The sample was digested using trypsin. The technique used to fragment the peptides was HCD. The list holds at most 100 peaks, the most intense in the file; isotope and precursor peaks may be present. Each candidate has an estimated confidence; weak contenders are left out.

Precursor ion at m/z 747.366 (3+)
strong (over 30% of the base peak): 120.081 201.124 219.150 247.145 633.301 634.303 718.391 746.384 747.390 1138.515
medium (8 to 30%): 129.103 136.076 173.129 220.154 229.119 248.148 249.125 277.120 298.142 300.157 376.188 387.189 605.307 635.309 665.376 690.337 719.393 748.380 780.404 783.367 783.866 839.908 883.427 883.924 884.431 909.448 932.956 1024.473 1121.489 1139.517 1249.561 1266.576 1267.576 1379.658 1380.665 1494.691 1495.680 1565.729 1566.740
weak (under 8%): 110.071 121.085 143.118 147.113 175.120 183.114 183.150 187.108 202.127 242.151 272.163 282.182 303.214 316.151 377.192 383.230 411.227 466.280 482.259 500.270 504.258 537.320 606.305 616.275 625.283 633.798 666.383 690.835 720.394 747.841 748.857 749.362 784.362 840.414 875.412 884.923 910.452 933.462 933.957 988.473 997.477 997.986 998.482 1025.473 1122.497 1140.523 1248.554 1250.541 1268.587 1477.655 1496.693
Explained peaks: imm(F) at 120.081, a2 at 219.150, b2 at 247.145, y9 at 1138.515, internal-SL at 201.124, b3 at 376.188, internal-FE at 277.120, y10 at 1266.576, y5 at 665.376, y9 M+1 at 1139.517, y13^2 at 783.367, y12 at 1494.691, internal-SL-CO at 173.129, y15^2 at 883.427, y15^2 M+1 at 883.924, internal-SLAD at 387.189, y10 M+1 at 1267.576, y7 at 909.448, a2 M+1 at 220.154, y1-H2O at 129.103, y11 at 1379.658, y13 at 1565.729, y10-NH3 at 1249.561, y13^2 M+1 at 783.866, internal-FE-CO at 249.125, y8 at 1024.473, internal-LAD at 300.157, y9-NH3 at 1121.489, y13 M+1 at 1566.740, internal-EV at 229.119, internal-EVS-H2O at 298.142, y14^2 at 839.908, y6 at 780.404, y11 M+1 at 1380.665, y16^2 at 932.956, imm(Y) at 136.076, b2 M+1 at 248.148, y15^2 M+2 at 884.431, y11^2 at 690.337, y4 at 537.320, y11^2 M+1 at 690.835, internal-SL-H2O at 183.114, y5 M+1 at 666.383, y1 at 147.113, imm(F) M+1 at 121.085, y3 at 466.280, y2 at 303.214, y16^2 M+1 at 933.462, internal-EVS at 316.151, y17^2 M+1 at 997.986, y7 M+1 at 910.452, y10-NH3^2 at 625.283, y17^2 at 997.477, internal-LQ at 242.151, y8 M+1 at 1025.473, y9 M+2 at 1140.523, b3 M+1 at 377.192, y9-NH3 M+1 at 1122.497, internal-SLA at 272.163, y10 M+2 at 1268.587, y14^2 M+1 at 840.414, y16^2 M+2 at 933.957, y13^2 M+2 at 784.362, y10-H2O at 1248.554, internal-VS at 187.108, y17^2 M+2 at 998.482, internal-SL M+1 at 202.127, y17-H2O^2 at 988.473, y12-NH3 at 1477.655
Putative IDs:
  VFEVSLADLQNDEDQAYRK - confident, 99%
PTMs: none
Molecular formula: C97H150N26O35
Monoisotopic mass: 2239.0757 Da
Cleavages seen: 17 of 18
Order not shown by the fragments: V1-F2